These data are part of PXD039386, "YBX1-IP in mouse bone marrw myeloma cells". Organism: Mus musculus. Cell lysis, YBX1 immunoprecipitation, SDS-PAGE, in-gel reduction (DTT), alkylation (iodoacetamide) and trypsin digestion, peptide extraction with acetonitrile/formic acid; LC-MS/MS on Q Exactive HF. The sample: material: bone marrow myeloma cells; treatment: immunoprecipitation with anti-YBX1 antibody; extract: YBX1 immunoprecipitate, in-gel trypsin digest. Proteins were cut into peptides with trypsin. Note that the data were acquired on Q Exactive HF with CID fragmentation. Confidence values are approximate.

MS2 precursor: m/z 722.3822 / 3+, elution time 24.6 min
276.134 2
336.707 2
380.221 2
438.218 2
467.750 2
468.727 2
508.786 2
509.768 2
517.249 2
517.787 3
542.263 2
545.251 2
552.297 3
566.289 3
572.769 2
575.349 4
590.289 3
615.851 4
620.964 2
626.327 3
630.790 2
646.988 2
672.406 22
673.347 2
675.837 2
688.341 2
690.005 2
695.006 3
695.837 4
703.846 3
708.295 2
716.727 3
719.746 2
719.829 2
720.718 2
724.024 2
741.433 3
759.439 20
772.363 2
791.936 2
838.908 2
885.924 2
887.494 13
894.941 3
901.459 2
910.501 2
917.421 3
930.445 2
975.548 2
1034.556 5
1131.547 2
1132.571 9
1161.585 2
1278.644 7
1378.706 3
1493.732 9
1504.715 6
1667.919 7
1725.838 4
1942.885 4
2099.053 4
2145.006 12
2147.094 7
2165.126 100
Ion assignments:
575.349	y(5)
672.406	y(6)
336.707	y(6)++
759.439	y(7)
380.221	y(7)++
887.494	y(8)
1034.556	y(9)
517.787	y(9)++
615.851	y(11)++
673.347	y(12)++
1667.919	y(15)
566.289	b(10)++
1278.644	b(11)
703.846	b(12)++
1493.732	b(13)
741.433	y(7)-H2O
508.786	y(9)-H2O++
917.421	b(8)-H2O
2165.126	prec
Sequence: [Gln->pyro-Glu]-QEEKPKPDPVFQSPSTVLR
Probability: 0.90
Chemical formula: C97H153N25O31
Theoretical neutral mass: 2164.1164 Da
Error: +3.8 ppm
Protein: Eukaryotic translation initiation factor 4 gamma 3 (Eif4g3, Q80XI3)
Location: 218-236
Protein's organism: Mus musculus